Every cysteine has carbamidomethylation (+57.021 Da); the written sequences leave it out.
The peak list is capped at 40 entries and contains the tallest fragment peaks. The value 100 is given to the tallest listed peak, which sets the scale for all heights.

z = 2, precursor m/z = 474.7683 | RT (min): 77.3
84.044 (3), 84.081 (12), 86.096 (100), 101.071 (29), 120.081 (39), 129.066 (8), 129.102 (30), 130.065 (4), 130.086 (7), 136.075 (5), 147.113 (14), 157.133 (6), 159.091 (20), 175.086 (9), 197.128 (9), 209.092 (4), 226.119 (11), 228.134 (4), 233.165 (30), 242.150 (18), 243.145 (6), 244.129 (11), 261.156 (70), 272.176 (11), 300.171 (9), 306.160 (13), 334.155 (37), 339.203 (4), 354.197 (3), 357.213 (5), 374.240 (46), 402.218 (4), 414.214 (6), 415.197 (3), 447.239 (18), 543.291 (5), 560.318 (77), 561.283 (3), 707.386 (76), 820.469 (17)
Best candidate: GALFWLNK (almost certain, 99%)
Modifications: none
Mass error: -0.9 ppm
Cleavages seen: 6 of 7
Source protein: Transmembrane protein (KIW84_042992, A0A9D4XG29)
Location: 136-143
Measured neutral mass: 947.522 Da
Peak labels:
84.08	immonium K-NH3
86.10	immonium L/I
101.07	a2
120.08	immonium F
129.07	b2
129.10	y1-H2O
130.09	y1-NH3
147.11	y1
159.09	immonium W
228.13	internal-LN
242.15	b3
243.15	y2-H2O
244.13	y2-NH3
261.16	y2
272.18	internal-WL-CO
300.17	internal-WL
306.16	internal-FW-CO
334.16	internal-FW
354.20	y5²⁺
357.21	y3-NH3
374.24	y3
414.21	internal-WLN
447.24	internal-LFW
543.29	y4-NH3
560.32	y4
561.28	internal-FWLN
707.39	y5
820.47	y6

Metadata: The sample was taken from Lathyrus oleraceus. Sample details: material: chloroplast membrane fraction; extract: sucrose gradient membrane fraction, in-gel tryptic digest. Digestion was done with trypsin. The instrument used was Orbitrap Eclipse.